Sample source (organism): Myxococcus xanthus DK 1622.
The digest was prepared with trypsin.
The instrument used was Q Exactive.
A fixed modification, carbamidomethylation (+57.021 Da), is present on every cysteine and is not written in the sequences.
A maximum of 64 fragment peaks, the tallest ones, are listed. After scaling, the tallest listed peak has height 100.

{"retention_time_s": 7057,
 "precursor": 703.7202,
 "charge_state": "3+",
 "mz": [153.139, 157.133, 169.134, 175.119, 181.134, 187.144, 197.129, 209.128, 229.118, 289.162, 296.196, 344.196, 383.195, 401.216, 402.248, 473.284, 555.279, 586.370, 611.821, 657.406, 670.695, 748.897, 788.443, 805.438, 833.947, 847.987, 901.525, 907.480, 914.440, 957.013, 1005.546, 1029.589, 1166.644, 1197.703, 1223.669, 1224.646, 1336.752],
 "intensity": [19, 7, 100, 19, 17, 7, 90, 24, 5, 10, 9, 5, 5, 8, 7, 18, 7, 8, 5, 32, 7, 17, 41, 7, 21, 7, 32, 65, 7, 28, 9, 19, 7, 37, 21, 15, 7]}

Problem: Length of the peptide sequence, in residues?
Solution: Residue count: 20.

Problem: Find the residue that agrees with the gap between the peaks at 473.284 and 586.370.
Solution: The step is 113.086; leucine or isoleucine (L/I) has residue mass 113.084 and matches it.

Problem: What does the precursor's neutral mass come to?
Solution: Result 2108.139 Da; calc: (m/z − 1.00728) × 3.

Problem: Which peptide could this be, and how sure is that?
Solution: VPVFGICLGHQIMALALGGR, probability 99%

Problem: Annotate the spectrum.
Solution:
mz,ion
169.134,a2
197.129,b2
907.480,y17(2+)
788.443,y8
657.406,y7
901.525,y9
957.013,y18(2+)
1223.669,y12
833.947,y16(2+)
1029.589,y10
175.119,y1
473.284,y5
748.897,y14(2+)
289.162,y3
1005.546,y19(2+)
296.196,b3
401.216,PVFG internal
586.370,y6
670.695,y19(3+)
402.248,y4
805.438,y15(2+)
1166.644,y11
1336.752,y13
344.196,PVF internal